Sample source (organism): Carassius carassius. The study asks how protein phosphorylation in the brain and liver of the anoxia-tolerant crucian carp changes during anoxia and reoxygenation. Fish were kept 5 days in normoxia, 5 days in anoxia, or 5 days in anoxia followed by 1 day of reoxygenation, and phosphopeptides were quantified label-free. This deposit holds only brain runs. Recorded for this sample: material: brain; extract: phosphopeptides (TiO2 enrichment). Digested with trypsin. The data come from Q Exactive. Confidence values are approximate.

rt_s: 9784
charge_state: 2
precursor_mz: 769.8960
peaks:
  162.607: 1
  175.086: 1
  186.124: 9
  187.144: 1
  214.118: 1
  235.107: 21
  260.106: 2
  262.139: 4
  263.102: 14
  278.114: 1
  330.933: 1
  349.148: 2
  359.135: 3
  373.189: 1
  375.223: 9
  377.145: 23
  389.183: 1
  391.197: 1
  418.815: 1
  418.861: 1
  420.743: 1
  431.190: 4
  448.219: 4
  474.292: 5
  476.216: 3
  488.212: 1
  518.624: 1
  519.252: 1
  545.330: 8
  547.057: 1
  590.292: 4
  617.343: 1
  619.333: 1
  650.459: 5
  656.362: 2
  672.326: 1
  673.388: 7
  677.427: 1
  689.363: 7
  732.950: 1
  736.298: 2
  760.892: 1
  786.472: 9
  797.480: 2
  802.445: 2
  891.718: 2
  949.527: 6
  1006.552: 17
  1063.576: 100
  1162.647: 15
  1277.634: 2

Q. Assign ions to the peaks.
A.
262.139  y2 +DK
375.223  y3 +L
474.292  y4 +V
545.330  y5 +A
673.388  y6 +Q
786.472  y7 +I
949.527  y8 +Y
1006.552  y9 +G
1063.576  y10 +G
1162.647  y11 +V
263.102  b2 +DF
377.145  b3 +N
476.216  b4 +V
656.362  y6-NH3
359.135  b3-H2O
736.298  b7-NH3
235.107  a2
349.148  a3
448.219  a4
760.892  precursor-H2O^2+
186.124  int. NV-CO
214.118  int. NV
278.114  int. GGY
391.197  int. GGYI

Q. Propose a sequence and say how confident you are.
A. DFNVGGYIQAVLDK
ID confidence: 0.99

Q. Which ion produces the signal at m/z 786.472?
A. For m/z 786.472, the assignment is y7: the last 7 residues (IQAVLDK), charge 1+.